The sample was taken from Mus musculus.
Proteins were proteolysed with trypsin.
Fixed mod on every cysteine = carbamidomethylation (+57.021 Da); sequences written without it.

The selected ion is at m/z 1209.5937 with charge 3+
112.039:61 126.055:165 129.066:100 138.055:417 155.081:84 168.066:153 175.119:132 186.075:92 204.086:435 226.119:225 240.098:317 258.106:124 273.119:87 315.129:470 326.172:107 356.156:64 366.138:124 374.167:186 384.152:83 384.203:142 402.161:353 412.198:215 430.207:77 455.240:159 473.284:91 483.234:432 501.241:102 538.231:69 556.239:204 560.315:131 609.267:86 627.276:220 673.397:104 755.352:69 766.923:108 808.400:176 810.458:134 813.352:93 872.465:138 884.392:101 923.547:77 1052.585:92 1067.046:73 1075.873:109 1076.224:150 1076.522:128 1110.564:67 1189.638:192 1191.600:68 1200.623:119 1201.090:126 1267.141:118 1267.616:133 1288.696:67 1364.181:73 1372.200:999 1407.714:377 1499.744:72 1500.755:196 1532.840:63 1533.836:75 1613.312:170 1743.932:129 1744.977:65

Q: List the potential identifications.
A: {"(+42.01)-SQGSPGAWAPLDPTSGSSASPNPFVHELHLSGLQR": "99%"}

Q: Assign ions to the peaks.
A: 129.066 -> int. GA; 155.081 -> int. PG; 175.119 -> y1; 226.119 -> int. PGA; 240.098 -> b2-H2O; 258.106 -> b2; 273.119 -> int. QGS; 315.129 -> b3; 326.172 -> int. PLD; 374.167 -> a4; 384.152 -> b4-H2O; 384.203 -> int. FVH; 402.161 -> b4; 412.198 -> int. PGAW; 473.284 -> y4; 483.234 -> int. PGAWA; 538.231 -> b6-H2O; 556.239 -> b6; 560.315 -> y5; 609.267 -> b7-H2O; 627.276 -> b7; 673.397 -> y6; 766.923 -> y13++; 810.458 -> y7; 813.352 -> b8; 872.465 -> y15++; 884.392 -> b9; 923.547 -> y8; 1052.585 -> y9; 1067.046 -> y20++; 1076.522 -> b11-H2O; 1110.564 -> y21++; 1189.638 -> y10; 1200.623 -> y23-H2O++; 1201.090 -> y23-NH3++; 1267.141 -> y24++; 1288.696 -> y11; 1372.200 -> y26++; 1407.714 -> y27++; 1500.755 -> y28++; 1532.840 -> y13; 1533.836 -> y13 M+1; 1613.312 -> y31++; 1743.932 -> y15

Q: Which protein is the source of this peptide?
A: Lysophospholipid acyltransferase LPCAT4 (Lpcat4, Q6NVG1), residues 2 to 36.

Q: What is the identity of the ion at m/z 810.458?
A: For m/z 810.458, the assignment is y7: the last 7 residues (HLSGLQR), charge 1+.

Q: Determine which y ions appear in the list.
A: y1, y4, y5, y6, y7, y8, y9, y10, y11, y13, y15, y20, y21, y24, y26, y27, y28 and y31.